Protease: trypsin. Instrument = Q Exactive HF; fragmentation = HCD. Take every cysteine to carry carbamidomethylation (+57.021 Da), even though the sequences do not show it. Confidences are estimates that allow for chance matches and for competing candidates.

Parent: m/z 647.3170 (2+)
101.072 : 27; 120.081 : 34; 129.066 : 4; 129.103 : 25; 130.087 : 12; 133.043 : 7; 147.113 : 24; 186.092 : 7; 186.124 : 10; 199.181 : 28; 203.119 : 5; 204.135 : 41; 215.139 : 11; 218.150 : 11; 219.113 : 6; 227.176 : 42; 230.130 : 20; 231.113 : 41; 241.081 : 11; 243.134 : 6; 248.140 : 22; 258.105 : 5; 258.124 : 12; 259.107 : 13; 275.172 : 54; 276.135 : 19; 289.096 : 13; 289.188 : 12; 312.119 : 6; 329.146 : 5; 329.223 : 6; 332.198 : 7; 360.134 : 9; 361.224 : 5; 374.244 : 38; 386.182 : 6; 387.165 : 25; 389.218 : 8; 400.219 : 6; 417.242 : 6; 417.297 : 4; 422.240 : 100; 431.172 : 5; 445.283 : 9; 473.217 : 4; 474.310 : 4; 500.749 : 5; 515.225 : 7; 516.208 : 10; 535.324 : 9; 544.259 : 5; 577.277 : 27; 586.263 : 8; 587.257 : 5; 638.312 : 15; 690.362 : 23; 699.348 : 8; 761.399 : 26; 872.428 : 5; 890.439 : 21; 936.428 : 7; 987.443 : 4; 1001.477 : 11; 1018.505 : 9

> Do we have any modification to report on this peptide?
No, nothing to report.

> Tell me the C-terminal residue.
K = lysine.

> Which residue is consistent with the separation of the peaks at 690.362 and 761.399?
With a residue mass of 71.037, alanine (A) matches the gap of 71.037.

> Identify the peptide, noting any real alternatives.
QFQEALCQAAK
Confidence: 99%

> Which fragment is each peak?
y1 (147.11), y2 (218.15), y3 (289.19), y4 (417.24), y5 (577.28), y6 (690.36), y7 (761.40), y8 (890.44), y9 (1018.51), b2 (276.14), y1-H2O (129.10), y1-NH3 (130.09), y4-NH3 (400.22), y8-H2O (872.43), y9-NH3 (1001.48), y9-H2O²⁺ (500.75), b2-H2O (258.12), b2-NH3 (259.11), b3-H2O (386.18), b3-NH3 (387.17), b4-H2O (515.23), b4-NH3 (516.21), b5-H2O (586.26), b6-H2O (699.35), b8-H2O (987.44), a1 (101.07), a2 (248.14), precursor-H2O²⁺ (638.31), int. CQ (289.10), int. QEA (329.15), int. CQA (360.13), int. CQAA (431.17), int. ALCQ (473.22), imm(F) (120.08), imm(C(cam)) (133.04)

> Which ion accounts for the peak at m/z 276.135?
Ion b2 is the peak at m/z 276.135: the first 2 residues (QF), charge 1+.